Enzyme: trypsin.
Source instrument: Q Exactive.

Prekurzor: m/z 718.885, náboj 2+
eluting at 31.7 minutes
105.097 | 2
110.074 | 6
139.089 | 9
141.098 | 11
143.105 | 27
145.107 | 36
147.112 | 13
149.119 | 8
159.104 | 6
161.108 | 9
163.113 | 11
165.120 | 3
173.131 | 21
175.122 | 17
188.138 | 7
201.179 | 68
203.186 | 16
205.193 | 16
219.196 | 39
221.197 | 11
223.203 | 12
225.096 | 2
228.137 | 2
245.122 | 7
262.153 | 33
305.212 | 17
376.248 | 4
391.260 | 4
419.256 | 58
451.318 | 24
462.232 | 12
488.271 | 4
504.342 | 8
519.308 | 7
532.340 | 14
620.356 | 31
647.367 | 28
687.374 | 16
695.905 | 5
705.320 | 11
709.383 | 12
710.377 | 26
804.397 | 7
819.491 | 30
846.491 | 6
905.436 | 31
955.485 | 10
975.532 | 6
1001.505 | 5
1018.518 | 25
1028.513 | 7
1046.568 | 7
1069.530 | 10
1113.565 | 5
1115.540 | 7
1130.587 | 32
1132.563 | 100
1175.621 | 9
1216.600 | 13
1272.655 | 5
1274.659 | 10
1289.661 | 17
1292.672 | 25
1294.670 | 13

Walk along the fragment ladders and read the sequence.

For precursor m/z 718.885 and charge 2+: neutral mass 1435.755 Da.

Reading the y ions from the C-terminus, with water plus a proton (19.018) as the start:
y1 175.122: +156.104 = R
y2 262.153: +87.031 = S
y4 462.232: +200.079 = a gap (could be A + E, in either order)
y6 705.320: +243.088 = a gap (could be D + Q, or E + N, or G + W, in either order)
y7 804.397: +99.077 = V
y8 905.436: +101.039 = T
y9 1018.518: +113.082 = L/I
Subtract the last y ion from the whole peptide (MH+): 418.24 = N with the terminal +304.21

b ladder, starting at 1.007 for a proton, read from the N-terminus:
b1 419.256: +418.249 = N with the terminal +304.21
b2 532.340: +113.084 = L/I
b(n) 846.491: +314.151 = a gap (could be Q + W, in either order)
b(n) 975.532: +129.041 = E
b(n) 1046.568: +71.036 = A
b(n) 1175.621: +129.053 = a gap consistent with E
MH+ less water exceeds the last b ion by 243.13, corresponding to a gap (could be R + S, in either order)

Between the cleavages of b 846.491 and y 705.320, by the precursor mass: 114.04 = N

From these steps alone: (itraq8)-NLTVNEA[129.053]SR. Read L as L or I.

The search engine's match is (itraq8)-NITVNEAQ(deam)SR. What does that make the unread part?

129.053 = Q(deam) (calculated 129.043)
Calculated mass 1435.757 Da; observed 1435.755 Da.

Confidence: 99%
Fragment assignments: 175.122 y1, 262.153 y2, 462.232 y4, 705.320 y6, 804.397 y7, 905.436 y8, 1018.518 y9, 419.256 b1, 532.340 b2, 846.491 b5, 975.532 b6, 1046.568 b7, 1175.621 b8, 245.122 y2-NH3, 1001.505 y9-NH3, 391.260 a1, 504.342 a2, 710.377 precursor-NH3^2, 305.212 tag ion